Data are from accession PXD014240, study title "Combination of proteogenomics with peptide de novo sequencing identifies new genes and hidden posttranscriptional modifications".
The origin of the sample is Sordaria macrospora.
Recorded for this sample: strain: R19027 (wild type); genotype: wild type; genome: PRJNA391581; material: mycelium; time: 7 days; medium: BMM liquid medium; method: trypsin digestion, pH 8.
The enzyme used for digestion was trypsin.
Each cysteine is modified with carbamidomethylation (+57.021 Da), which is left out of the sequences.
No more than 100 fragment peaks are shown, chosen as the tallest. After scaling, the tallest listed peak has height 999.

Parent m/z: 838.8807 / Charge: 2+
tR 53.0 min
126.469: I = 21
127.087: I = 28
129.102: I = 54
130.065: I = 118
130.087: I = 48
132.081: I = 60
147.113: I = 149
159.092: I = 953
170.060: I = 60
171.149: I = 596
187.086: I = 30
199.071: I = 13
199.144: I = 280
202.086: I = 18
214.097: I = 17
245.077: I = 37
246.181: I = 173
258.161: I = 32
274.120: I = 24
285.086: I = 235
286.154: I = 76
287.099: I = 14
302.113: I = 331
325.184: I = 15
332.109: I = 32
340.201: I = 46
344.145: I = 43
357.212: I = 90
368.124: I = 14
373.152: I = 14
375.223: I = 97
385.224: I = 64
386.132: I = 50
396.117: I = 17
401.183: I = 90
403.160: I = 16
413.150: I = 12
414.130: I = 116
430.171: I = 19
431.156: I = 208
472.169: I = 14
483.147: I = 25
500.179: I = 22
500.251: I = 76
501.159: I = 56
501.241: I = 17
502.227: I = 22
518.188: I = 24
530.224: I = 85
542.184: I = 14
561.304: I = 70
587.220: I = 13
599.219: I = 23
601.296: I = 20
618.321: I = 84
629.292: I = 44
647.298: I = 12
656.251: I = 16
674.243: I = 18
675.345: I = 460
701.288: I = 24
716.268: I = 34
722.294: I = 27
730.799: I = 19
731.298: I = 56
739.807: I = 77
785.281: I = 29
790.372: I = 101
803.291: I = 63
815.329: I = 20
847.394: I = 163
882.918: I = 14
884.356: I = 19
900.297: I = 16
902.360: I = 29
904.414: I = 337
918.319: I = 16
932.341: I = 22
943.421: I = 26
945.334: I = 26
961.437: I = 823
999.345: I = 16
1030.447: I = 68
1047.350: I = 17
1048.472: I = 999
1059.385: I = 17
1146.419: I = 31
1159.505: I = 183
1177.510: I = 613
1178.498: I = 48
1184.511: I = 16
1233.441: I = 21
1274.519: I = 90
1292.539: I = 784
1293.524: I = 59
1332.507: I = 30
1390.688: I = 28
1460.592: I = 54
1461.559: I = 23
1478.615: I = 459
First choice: VVWDESGGGDGGWEVK
Certainty: 99%
Modifications: none | Molecular formula: C74H105N19O26 | Calculated monoisotopic mass: 1675.7478 Da | Backbone bonds with an ion: 14 of 15 | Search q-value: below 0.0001 | Protein match: Glycoside hydrolase family 30 protein (SMACR_04400, A0A8S8ZSW8) | Protein positions: 540-555 | Organism: Sordaria macrospora | Precursor neutral mass: 1675.747 Da
Fragment assignments: 147.113 y1 | 246.181 y2 | 375.223 y3 | 561.304 y4 | 618.321 y5 | 675.345 y6 | 790.372 y7 | 847.394 y8 | 904.414 y9 | 961.437 y10 | 1048.472 y11 | 1177.510 y12 | 1292.539 y13 | 1478.615 y14 | 739.807 y14++ | 199.144 b2 | 385.224 b3 | 500.251 b4 | 629.292 b5 | 129.102 y1-H2O | 130.087 y1-NH3 | 357.212 y3-H2O | 601.296 y5-NH3 | 943.421 y10-H2O | 1159.505 y12-H2O | 1274.519 y13-H2O | 731.298 y14-NH3++ | 171.149 a2 | 245.077 int DE | 258.161 int VW-CO | 274.120 int WD-CO | 286.154 int VW | 287.099 int GGGD | 302.113 int WD | 332.109 int DES | 373.152 int GWE | 401.183 int VWD | 430.171 int GGWE | 431.156 int WDE | 518.188 int WDES | 530.224 int VWDE | 159.092 immonium W